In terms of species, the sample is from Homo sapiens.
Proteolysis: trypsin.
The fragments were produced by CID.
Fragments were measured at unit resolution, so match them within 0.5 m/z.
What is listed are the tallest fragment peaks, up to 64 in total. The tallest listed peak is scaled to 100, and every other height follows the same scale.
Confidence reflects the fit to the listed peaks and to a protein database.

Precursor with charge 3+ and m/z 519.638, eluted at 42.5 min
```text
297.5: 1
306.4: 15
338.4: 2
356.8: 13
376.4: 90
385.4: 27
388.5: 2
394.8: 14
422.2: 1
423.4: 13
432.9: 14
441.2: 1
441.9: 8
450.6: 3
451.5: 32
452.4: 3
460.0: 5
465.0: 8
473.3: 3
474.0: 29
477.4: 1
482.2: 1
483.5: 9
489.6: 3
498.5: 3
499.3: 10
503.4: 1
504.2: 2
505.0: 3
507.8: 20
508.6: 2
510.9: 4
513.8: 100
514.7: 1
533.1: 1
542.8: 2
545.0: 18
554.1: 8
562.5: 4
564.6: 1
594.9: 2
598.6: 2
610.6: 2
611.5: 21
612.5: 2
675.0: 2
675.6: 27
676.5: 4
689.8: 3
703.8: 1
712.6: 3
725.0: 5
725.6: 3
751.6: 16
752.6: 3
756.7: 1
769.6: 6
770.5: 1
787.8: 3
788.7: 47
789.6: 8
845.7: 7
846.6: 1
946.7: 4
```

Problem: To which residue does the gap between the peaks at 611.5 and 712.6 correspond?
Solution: The separation is 101.1, consistent with threonine (T) at residue mass 101.0.

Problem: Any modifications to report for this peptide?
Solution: Yes. Modification entry: a TMTpro tag on the N-terminus, carbamidomethylation on C8 and a TMTpro tag on K9.

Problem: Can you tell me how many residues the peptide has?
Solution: Residue count: 9.

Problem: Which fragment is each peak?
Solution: y(1)+ +K(+304.21) = 451.5, y(2)+ +C(+57.02) = 611.5, y(2)++ = 306.4, y(3)+ +T = 712.6, y(3)++ = 356.8, y(4)+ +G = 769.6, y(4)++ = 385.4, y(5)++ +I = 441.9, y(6)++ +L = 498.5, b(1)+ +(+304.21)-A = 376.4, b(3)+ +GE = 562.5, b(4)+ +L = 675.6, b(4)++ = 338.4, b(5)+ +I = 788.7, b(5)++ = 394.8, b(6)+ +G = 845.7, b(6)++ = 423.4, b(7)+ +T = 946.7, b(7)++ = 474.0, y(4)-H2O+ = 751.6, y(5)-H2O++ = 432.9, b(7)-H2O++ = 465.0, b(8)-H2O++ = 545.0, precursor-H2O+++ = 513.8, y(1)+ iso1 = 452.4, y(2)+ iso1 = 612.5, b(4)+ iso1 = 676.5, y(4)+ iso1 = 770.5, b(5)+ iso1 = 789.6, b(6)+ iso1 = 846.6

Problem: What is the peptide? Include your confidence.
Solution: (+304.21)-AGELIGTC(+57.02)K(+304.21) (very strong, 99%)

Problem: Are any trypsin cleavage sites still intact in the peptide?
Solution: None present.